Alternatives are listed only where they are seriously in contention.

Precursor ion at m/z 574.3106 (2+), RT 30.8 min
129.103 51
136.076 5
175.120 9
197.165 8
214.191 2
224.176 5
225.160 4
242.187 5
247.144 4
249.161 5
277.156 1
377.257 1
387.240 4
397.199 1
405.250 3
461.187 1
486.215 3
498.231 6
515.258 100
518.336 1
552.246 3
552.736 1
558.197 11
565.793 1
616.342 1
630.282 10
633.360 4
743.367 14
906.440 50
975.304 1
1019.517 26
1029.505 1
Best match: KLYLDPNER
Conf.: secure, 99%
Molecular formula: C51H82N14O16
Mass error: +2.9 ppm
Matched intensity: 75%
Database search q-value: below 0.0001
Protein: Large ribosomal subunit assembly factor BipA (bipA, Q578Z6)
Order taken from the database: P6-E8
Marked peaks: y(1) = 175.120, y(4) = 515.258, y(5) = 630.282, y(6) = 743.367, y(7) = 906.440, y(8) = 1019.517, b(2) = 242.187, b(3) = 405.250, b(4) = 518.336, b(5) = 633.360, y(4)-NH3 = 498.231, b(2)-H2O = 224.176, b(2)-NH3 = 225.160, b(3)-H2O = 387.240, b(5)-NH3 = 616.342, a(2) = 214.191, a(3) = 377.257, precursor-NH3++ = 565.793, internal LY-CO = 249.161, internal LY = 277.156, imm(Y) = 136.076

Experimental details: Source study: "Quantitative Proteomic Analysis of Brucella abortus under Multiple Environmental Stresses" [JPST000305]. The sample was prepared from Brucella abortus. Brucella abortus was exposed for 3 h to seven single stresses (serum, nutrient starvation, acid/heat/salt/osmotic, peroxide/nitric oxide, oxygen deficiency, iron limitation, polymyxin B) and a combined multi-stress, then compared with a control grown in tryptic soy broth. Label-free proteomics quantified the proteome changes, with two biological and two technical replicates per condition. The sample: strain: 104-M; material: cells. The enzyme used for digestion was trypsin. Instrument = Q Exactive.